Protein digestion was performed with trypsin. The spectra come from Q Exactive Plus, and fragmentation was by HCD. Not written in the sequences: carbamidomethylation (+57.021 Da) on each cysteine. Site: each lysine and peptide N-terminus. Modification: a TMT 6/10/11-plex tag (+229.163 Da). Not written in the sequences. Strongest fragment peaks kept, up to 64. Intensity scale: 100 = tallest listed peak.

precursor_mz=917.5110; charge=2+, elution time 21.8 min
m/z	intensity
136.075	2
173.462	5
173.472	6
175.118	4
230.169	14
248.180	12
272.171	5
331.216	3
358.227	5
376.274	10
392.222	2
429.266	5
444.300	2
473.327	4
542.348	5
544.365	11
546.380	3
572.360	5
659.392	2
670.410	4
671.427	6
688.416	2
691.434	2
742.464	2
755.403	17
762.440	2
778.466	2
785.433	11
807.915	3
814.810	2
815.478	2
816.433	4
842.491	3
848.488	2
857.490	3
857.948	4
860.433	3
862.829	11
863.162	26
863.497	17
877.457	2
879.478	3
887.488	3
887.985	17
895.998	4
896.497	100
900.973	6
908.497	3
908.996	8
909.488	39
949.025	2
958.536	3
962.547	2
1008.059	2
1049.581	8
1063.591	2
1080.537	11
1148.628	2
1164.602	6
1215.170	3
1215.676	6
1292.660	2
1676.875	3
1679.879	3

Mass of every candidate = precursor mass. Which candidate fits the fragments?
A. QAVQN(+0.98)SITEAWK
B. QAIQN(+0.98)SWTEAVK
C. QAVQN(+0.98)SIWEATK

B. For the b and y ions, the match counts are 6 for A, 11 for B and 5 for C.

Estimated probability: 99%
Identified fragments:
ion	m/z
y1	376.274
y3	546.380
y6	962.547
y7	1049.581
y8	1164.602
y9	1292.660
b1	358.227
b2	429.266
b3	542.348
b4	670.410
b5	785.433
parent-H2O^2+	908.497
parent-NH3^2+	908.996
intact tag	230.169